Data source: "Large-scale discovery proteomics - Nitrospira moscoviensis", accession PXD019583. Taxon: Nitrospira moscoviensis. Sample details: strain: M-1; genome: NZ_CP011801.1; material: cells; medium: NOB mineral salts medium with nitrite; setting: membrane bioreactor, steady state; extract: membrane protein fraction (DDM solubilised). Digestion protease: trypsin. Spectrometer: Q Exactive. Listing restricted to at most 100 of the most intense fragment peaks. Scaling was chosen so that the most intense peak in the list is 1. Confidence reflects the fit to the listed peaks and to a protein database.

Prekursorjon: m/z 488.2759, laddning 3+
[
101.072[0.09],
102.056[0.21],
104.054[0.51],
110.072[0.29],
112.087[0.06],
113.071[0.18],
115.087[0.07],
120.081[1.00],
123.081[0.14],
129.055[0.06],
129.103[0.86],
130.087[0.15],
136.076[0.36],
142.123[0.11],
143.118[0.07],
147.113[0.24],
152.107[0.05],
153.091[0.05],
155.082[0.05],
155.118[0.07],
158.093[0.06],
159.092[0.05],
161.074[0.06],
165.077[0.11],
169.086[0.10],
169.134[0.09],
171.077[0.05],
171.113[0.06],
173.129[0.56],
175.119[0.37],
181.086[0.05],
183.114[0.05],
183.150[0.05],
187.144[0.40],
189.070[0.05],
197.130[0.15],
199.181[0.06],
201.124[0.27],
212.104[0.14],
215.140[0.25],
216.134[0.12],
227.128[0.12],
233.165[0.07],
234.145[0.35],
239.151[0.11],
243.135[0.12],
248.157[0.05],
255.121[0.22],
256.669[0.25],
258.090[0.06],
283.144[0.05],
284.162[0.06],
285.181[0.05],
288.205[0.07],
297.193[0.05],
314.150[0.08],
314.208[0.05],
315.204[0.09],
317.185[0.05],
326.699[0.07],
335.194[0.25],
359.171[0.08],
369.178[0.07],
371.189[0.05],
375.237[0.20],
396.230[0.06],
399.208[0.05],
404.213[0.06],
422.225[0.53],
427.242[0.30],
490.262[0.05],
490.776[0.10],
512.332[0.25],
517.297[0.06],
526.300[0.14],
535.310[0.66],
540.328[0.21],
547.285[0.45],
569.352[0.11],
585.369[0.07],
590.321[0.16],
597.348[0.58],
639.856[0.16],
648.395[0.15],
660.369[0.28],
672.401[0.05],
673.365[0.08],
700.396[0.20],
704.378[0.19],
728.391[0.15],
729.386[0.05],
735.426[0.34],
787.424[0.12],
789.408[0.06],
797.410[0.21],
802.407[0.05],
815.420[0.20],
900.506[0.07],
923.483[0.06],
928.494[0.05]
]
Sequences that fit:
  VRNGIGMSILSTSK - 99%
Molecular formula: C61H111N19O20S
Monoisotopic mass: 1461.7973 Da
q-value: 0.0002
Source protein: Small ribosomal subunit protein uS8 (rpsH, A0A0K2G9M0)
Measured neutral mass: 1461.806 Da
Assignments:
129.103	y1-18
535.310	y5
597.348	b6
422.225	y4
104.054	Imm-M
234.145	y2
735.426	y7
427.242	b4
512.332	a5
335.194	y3
147.113	y1
540.328	b5
797.410	b8-18
815.420	b8
700.396	a7
728.391	b7
648.395	y6
130.087	y1-17
216.134	y2-18
787.424	a8
239.151	b2-17
569.352	a6
673.365	y13-18^2+
517.297	y5-18
923.483	y9
404.213	y4-18
112.087	Imm-R-17
314.208	internal SIL
317.185	y3-18
159.092	y3-18^2+
399.208	b8-18^2+
Likely co-fragmented peptide: KSVPNFEIGDTVR, 3+, precursor 487.93. Ions: y1 175.119, b3 315.204, y3 375.237, y4 490.262, b5 526.300, y5 547.285, y6 660.369, y7 789.408, b7 802.407